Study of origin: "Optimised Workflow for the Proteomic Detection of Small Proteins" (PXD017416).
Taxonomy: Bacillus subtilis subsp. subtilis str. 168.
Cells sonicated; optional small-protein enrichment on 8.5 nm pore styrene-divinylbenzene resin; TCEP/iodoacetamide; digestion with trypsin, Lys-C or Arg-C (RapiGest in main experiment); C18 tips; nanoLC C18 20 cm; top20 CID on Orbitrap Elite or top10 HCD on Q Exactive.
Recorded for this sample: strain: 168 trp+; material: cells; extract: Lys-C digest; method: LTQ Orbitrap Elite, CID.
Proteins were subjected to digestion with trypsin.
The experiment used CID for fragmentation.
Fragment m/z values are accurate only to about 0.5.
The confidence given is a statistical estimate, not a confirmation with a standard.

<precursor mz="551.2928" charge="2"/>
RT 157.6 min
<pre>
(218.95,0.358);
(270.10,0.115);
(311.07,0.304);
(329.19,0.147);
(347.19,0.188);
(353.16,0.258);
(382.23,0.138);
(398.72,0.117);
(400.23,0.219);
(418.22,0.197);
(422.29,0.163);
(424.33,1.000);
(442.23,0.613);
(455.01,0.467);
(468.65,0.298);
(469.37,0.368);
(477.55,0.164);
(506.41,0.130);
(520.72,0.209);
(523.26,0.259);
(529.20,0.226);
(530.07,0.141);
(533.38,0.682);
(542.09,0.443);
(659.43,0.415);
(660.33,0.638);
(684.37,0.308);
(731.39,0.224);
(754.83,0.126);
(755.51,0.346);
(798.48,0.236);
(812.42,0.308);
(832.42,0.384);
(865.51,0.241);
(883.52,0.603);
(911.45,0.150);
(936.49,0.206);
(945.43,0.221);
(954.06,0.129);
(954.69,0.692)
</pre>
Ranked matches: {"[+43.0058]-LLTALEAGAAE": 0.85}
PTMs: carbamylation on the N-terminus; Chemical formula: C47H80N12O18; Mass error: -0.3 ppm; Share of listed intensity explained: 58%; Backbone bonds with an ion: 8 of 10; Observed mass: 1100.571 Da; Order taken from the database: L5-E6, A10-E11
Peaks accounted for: 424.33 [b4-H2O], 660.33 [y7], 442.23 [b4], 883.52 [b9], 542.09 [precursor-H2O++], 832.42 [y9], 218.95 [y2], 755.51 [b7], 812.42 [b8], 684.37 [b6], 353.16 [b3-H2O], 865.51 [b9-H2O], 529.20 [y6-H2O], 731.39 [y8], 945.43 [y10], 400.23 [y5-H2O], 936.49 [b10-H2O], 418.22 [y5], 347.19 [y4], 329.19 [y4-H2O], 270.10 [b2]